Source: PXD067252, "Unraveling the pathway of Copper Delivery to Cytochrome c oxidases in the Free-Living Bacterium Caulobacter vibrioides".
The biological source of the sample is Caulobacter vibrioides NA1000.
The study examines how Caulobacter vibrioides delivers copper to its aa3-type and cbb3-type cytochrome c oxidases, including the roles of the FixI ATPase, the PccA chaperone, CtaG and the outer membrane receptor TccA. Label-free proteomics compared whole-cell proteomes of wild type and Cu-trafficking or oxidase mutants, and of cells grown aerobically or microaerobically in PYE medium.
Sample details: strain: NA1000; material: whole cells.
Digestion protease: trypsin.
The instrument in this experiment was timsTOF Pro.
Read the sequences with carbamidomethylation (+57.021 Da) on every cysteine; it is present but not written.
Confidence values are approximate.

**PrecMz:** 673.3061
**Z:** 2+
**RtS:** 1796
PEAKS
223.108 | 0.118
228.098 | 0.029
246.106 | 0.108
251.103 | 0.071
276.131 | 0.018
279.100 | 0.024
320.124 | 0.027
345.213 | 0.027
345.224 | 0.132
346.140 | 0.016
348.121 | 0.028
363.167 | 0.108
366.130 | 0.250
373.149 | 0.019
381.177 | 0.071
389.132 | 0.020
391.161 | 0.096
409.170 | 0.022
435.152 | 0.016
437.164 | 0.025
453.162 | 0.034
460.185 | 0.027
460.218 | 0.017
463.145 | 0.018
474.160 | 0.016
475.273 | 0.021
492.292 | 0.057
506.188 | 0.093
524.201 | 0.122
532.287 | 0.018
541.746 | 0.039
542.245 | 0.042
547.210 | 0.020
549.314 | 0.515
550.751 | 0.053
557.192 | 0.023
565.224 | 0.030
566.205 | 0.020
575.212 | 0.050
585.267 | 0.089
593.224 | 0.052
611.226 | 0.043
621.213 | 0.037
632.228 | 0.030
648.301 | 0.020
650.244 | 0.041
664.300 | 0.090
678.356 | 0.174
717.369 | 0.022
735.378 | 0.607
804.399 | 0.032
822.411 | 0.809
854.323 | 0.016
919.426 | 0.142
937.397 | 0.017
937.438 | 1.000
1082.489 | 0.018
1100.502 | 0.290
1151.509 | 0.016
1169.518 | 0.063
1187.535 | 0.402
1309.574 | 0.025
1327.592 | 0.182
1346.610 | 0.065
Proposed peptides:
- SASYDSGEGFGLR | near certain, 99%
Precursor error: +2.3 ppm
Intensity explained: 87%
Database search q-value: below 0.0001
Protein match: Zn-dependent protease TldD (CCNA_03522, A0A0H3CDI5)
Residues: 58-70
Organism: Caulobacter vibrioides
Neutral mass: 1344.598 Da
Assignments: 345.224 -> y3 | 492.292 -> y4 | 549.314 -> y5 | 678.356 -> y6 | 735.378 -> y7 | 822.411 -> y8 | 937.438 -> y9 | 1100.502 -> y10 | 550.751 -> y10^2 | 1187.535 -> y11 | 246.106 -> b3 | 409.170 -> b4 | 524.201 -> b5 | 611.226 -> b6 | 854.323 -> b9 | 475.273 -> y4-NH3 | 532.287 -> y5-NH3 | 717.369 -> y7-H2O | 804.399 -> y8-H2O | 919.426 -> y9-H2O | 460.218 -> y9-H2O^2 | 1082.489 -> y10-H2O | 541.746 -> y10-H2O^2 | 542.245 -> y10-NH3^2 | 1169.518 -> y11-H2O | 585.267 -> y11-H2O^2 | 228.098 -> b3-H2O | 391.161 -> b4-H2O | 506.188 -> b5-H2O | 593.224 -> b6-H2O | 650.244 -> b7-H2O | 381.177 -> a4 | 664.300 -> precursor-H2O^2 | 223.108 -> int SY-CO | 251.103 -> int SY | 348.121 -> int SYD-H2O | 366.130 -> int SYD | 389.132 -> int DSGE | 437.164 -> int ASYD | 453.162 -> int SYDS